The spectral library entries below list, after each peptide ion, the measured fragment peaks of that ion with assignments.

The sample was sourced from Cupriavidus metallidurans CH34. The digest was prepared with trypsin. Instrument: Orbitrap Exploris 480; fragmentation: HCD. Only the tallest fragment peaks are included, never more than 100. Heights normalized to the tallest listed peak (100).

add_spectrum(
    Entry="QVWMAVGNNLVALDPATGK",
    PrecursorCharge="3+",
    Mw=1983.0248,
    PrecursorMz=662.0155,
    peak_mz=[155.119, 157.134, 158.092, 159.076, 159.092, 169.096, 169.134, 171.113, 175.119, 183.113, 183.149, 185.128, 185.165, 186.088, 186.123, 197.128, 198.087, 199.180, 200.139, 201.124, 204.135, 213.086, 213.160, 215.139, 226.119, 227.175, 228.134, 242.150, 248.160, 261.156, 268.164, 269.090, 270.145, 282.180, 288.202, 299.169, 300.156, 305.182, 309.153, 328.114, 345.221, 355.178, 361.245, 363.189, 397.188, 414.214, 428.137, 455.264, 460.314, 473.271, 484.778, 492.242, 528.231, 559.358, 569.289, 588.299, 599.266, 610.316, 616.289, 618.383, 622.329, 658.372, 659.381, 688.394, 689.344, 698.339, 701.383, 714.373, 715.357, 729.418, 759.390, 772.419, 773.413, 781.444, 787.407, 800.409, 801.468, 824.447, 858.506, 867.370, 871.491, 885.364, 886.428, 895.450, 896.450, 927.412, 928.409, 945.471, 968.547, 969.531, 982.459, 983.468, 984.435, 986.572, 999.484, 1000.465, 1026.479, 1027.482, 1099.652, 1137.545],
    rel_int=[7, 23, 45, 20, 43, 26, 9, 17, 30, 14, 7, 13, 20, 19, 10, 12, 7, 54, 24, 16, 14, 8, 11, 10, 12, 41, 11, 18, 21, 11, 11, 7, 14, 8, 7, 9, 8, 19, 7, 7, 10, 7, 19, 6, 10, 12, 8, 9, 9, 91, 11, 8, 11, 9, 10, 13, 17, 8, 15, 11, 11, 8, 11, 24, 8, 7, 13, 7, 10, 12, 16, 46, 17, 16, 12, 11, 9, 9, 100, 7, 34, 8, 7, 7, 7, 7, 11, 13, 7, 17, 7, 8, 9, 43, 10, 10, 7, 11, 60, 14],
    label=["", "", "", "", "Imm-W", "", "", "", "", "", "", "", "", "", "y2-H2O", "", "", "", "a2", "", "y2", "", "", "", "", "", "b2", "", "", "", "", "", "int PAT", "", "", "", "int ALD", "y3", "", "", "", "", "", "", "b3-NH3", "b3", "", "y5-H2O", "", "y5", "", "", "b4-NH3", "", "", "y6", "b5-NH3", "", "b5", "", "", "", "", "", "", "b6-NH3", "y7", "", "b6", "", "", "y8", "", "", "", "", "", "", "", "", "y9", "", "b8", "", "", "", "", "", "", "", "b9-H2O", "b9-H2O M+1", "", "", "", "b9", "", "", "", ""]
)
Probability: 0.99